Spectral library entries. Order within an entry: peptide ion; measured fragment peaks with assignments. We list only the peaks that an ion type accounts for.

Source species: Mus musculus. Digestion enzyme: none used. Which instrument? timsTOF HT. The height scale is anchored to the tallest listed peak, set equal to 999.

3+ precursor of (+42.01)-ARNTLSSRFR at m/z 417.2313
1) 270.15 126 <b2>
2) 283.16 88 <y4^2>
3) 322.19 177 <y2>
4) 383.22 59 <y6^2>
5) 384.20 416 <b3>
6) 411.23 504 <parent-H2O^3>
7) 461.26 98 <y3-NH3>
8) 481.75 70 <y8-H2O^2>
9) 485.25 999 <b4>
10) 490.77 268 <y8^2>
11) 538.28 58 <b9^2>
12) 559.82 57 <y9-H2O^2>
13) 560.31 432 <y9-NH3^2>
14) 598.33 113 <b5>
15) 635.33 975 <y5-NH3>
16) 652.36 88 <y5>
17) 685.36 58 <b6>
Certainty: 99%

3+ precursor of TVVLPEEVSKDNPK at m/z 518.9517
1) 201.12 66 <b2>
2) 213.16 29 <internal VL>
3) 244.16 48 <y2>
4) 300.19 17 <b3>
5) 356.14 101 <internal PEE>
6) 358.21 33 <y3>
7) 445.20 45 <internal SKDN>
8) 449.74 27 <y8-H2O^2>
9) 455.21 17 <internal PEEV>
10) 458.74 17 <y8^2>
11) 473.23 39 <y4>
12) 523.26 101 <y9^2>
13) 542.25 20 <internal PEEVS>
14) 562.78 56 <y10-H2O^2>
15) 563.28 78 <y10-NH3^2>
16) 571.79 999 <y10^2>
17) 601.33 46 <y5>
18) 628.33 94 <y11^2>
19) 670.35 31 <y6-H2O>
20) 677.86 17 <y12^2>
21) 688.36 167 <y6>
22) 787.44 72 <y7>
23) 916.46 21 <y8>
24) 1045.51 34 <y9>
25) 1142.57 20 <y10>
Certainty: 99%

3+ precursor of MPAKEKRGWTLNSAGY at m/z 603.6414
1) 239.10 148 <y2>
2) 300.13 50 <b3>
3) 557.27 50 <b5>
4) 649.86 72 <b11^2>
5) 650.36 87 <b11^2 13C>
6) 685.37 159 <b6>
7) 706.88 177 <b12^2>
8) 741.89 66 <b13-NH3^2>
9) 750.39 392 <b13^2>
10) 776.91 102 <b14-H2O^2>
11) 777.41 173 <b14-NH3^2>
12) 785.91 923 <b14^2>
13) 814.42 999 <b15^2>
14) 839.44 300 <y15^2>
Certainty: 99%